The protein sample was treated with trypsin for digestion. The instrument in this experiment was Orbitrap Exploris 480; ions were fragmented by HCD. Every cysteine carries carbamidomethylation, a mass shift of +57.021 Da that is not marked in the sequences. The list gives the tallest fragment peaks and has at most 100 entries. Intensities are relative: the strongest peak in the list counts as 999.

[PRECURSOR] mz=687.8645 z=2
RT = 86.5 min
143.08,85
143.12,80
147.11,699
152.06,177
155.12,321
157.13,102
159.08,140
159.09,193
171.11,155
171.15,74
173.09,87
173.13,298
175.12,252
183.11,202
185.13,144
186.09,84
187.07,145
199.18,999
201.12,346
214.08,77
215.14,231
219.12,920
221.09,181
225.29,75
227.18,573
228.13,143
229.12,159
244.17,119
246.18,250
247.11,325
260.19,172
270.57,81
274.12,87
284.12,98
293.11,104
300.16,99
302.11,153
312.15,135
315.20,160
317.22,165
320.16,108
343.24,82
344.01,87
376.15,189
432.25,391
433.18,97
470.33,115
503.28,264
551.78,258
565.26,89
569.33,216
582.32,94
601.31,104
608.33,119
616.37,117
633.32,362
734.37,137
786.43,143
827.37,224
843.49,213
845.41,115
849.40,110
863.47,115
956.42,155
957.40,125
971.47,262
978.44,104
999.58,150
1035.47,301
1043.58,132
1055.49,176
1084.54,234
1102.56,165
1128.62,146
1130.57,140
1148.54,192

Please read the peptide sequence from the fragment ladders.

The precursor ion at m/z 687.8645 carries charge 2+, so its neutral mass is 1373.714 Da.

y series, read from the C-terminus, starting from water plus a proton (19.018):
y1 147.11: +128.09 = K
y2 260.19: +113.08 = L/I
y? 633.32: +373.13 = an unresolved gap
y? 734.37: +101.05 = T
y? 849.40: +115.03 = D
y? 978.44: +129.04 = E
y? 1035.47: +57.03 = G
y? 1148.54: +113.07 = L/I
The whole peptide (MH+) lies 226.18 above the last y ion, matching perhaps L/I + L/I

These steps get as far as {226.18}LGEDT{373.13}LK, leaving the gaps open. L = Leu or Ile.

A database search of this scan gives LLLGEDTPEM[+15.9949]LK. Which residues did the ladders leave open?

226.18 = LL (calculated 226.168)
373.13 = PEM[+15.9949] (calculated 373.131)
The whole peptide comes to 1373.711 Da, against 1373.714 measured.

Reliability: 0.99
Fragment ions: a2 (199.18), y1 (147.11), b2 (227.18), y5 (633.32), y9 (1035.47), y9-CH4SO (971.47), y10-CH4SO (1084.54), y5-CH4SO (569.33), y10 (1148.54), y2 (260.19), y6 (734.37), y7 (849.40), y8 (978.44), internal-LGE (300.16)